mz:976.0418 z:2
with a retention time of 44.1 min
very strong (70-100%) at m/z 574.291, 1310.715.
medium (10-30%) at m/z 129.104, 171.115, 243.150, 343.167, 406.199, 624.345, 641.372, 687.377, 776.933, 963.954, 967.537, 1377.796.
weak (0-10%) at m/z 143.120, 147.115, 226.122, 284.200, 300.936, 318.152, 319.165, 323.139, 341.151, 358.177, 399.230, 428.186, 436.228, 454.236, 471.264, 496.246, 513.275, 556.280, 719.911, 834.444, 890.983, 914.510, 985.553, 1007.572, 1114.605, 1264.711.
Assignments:
ion	m/z
y6	574.291
y13	1310.715
y7	687.377
y1-H2O	129.104
b13	1377.796
b6-NH3	624.345
y10-H2O	967.537
b2	171.115
y15 2+	776.933
int NK	243.150
y4	406.199
b6	641.372
int LDN	343.167
y17 2+	890.983
b5	513.275
y10	985.553
y3	319.165
b4	399.230
y9	914.510
int DNK	358.177
a2	143.120
b12	1264.711
y14 2+	719.911
y1	147.115
int LDNK	471.264
int PASGD	428.186
y6-H2O	556.280
b3	284.200
b5-NH3	496.246
y16 2+	834.444
Possible peptides:
1. AVLDNKPVEANILPASGDK	99%
Calculated monoisotopic mass: 1950.0422 Da
Precursor mass error: +13.8 ppm
Matched intensity: 86%
Protein match: Aspartate-semialdehyde dehydrogenase (asd, A0A1D2LWF2)
Location: 176-194
Taxon: Brochothrix thermosphacta
Neutral mass: 1950.069 Da
Residues whose order the peaks leave open: A1-V2, P7-E9, N11-I12, P14-A15, G17-D18

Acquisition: Experimental condition: material: bacterial cells; medium: meat simulation medium; time: exponential growth phase. Proteins were digested with trypsin. Mass spectrometer Q Exactive HF-X, fragmentation HCD.